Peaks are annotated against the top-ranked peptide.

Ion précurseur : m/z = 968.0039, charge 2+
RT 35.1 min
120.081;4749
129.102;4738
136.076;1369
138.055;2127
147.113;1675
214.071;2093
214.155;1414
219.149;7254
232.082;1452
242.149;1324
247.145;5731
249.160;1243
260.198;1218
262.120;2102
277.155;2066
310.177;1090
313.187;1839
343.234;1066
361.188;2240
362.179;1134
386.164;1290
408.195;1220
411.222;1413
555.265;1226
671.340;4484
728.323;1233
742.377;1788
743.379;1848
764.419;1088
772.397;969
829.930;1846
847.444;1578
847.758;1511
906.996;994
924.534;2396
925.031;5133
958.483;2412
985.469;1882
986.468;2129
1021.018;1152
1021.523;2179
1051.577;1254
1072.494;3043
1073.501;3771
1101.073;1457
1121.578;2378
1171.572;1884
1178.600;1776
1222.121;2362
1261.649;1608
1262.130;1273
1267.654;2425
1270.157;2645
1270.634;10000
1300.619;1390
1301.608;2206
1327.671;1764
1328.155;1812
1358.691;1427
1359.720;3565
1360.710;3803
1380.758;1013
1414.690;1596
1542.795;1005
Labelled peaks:
F immonium: 120.081
y_1-H2O+: 129.102
Y immonium: 136.076
y_1+: 147.113
a_2+: 249.160
y_2+: 260.198
b_2+: 277.155
b_3+: 408.195
b_4+: 555.265
y_14++: 829.930
y_9+: 1051.577
y_11+: 1267.654
y_12+: 1380.758
Best match: YIMFLSEGKQYDTVLK (prob. 90%)
Mods: none
Molecular formula: C90H139N19O26S
Precursor error: +3.8 ppm
Explained intensity: 18%
Bonds covered: 7 of 15
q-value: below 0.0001
From protein: Redoxin domain protein (Celly_2267, F0RG96)
Protein positions: 411-426
Species: Cellulophaga lytica
Precursor neutral mass: 1933.993 Da
Order not fixed by the main ion series: Y1-I2, S6-E7, G8-V14
Looks chimeric with: VFNPSNSINDGVIKLEVSGGEAPYTYK, charge 3, m/z 966.83; its peaks: b_2+ 247.145, y_2+ 310.177, b_3+ 361.188, y_3+ 411.222, y_5+ 671.340, y_6+ 742.377, y_9+ 985.469, y_10+ 1072.494, y_11+ 1171.572

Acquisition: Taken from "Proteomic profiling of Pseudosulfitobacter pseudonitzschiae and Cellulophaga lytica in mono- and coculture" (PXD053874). Species in the dataset: Cellulophaga lytica and Pseudosulfitobacter pseudonitzschiae. Conditions of this sample: material: cells from agar colonies; medium: RMAR agar (1.2% agar). The enzyme used for digestion was trypsin. Mass spectrometer Orbitrap Exploris 480, fragmentation HCD.